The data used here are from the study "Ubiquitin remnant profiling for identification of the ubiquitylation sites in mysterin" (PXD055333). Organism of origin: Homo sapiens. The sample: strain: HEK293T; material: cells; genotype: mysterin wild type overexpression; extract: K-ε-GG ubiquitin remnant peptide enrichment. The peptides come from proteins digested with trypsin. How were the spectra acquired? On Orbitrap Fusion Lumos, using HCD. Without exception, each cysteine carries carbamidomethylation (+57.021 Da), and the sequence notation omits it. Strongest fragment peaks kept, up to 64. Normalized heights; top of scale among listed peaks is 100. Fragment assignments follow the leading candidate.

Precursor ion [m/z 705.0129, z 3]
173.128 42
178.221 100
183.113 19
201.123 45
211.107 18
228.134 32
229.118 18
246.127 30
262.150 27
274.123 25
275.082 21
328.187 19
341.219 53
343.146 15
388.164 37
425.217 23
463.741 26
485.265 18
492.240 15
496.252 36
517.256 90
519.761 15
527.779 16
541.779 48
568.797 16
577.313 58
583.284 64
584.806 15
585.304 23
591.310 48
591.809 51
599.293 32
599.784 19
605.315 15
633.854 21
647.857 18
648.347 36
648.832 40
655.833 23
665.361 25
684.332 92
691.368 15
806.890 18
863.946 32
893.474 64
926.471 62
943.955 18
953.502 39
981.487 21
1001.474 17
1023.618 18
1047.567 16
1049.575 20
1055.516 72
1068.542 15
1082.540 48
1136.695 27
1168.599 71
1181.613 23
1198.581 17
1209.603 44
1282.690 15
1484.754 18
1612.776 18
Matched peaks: y2 = 262.15, y3 = 425.22, y4 = 496.25, y5 = 583.28, y6 = 684.33, y7 = 926.47, y7(2+) = 463.74, y8 = 1055.52, y9 = 1168.60, y9(2+) = 584.81, y13 = 1612.78, y13(2+) = 806.89, b2 = 228.13, b3 = 388.16, b2-NH3 = 211.11
Putative peptide: INCLEDSILEK[GG]TSAYSR - very high, 99%
Mods: a diglycine remnant of ubiquitin on K11
Molecular formula: C88H145N25O33S
Mass error: +0.5 ppm
Matched intensity: 29%
Bond coverage: 11 of 16
Observed mass: 2112.017 Da
Order not fixed by the main ion series: I1-N2, E5-I8, S16-R17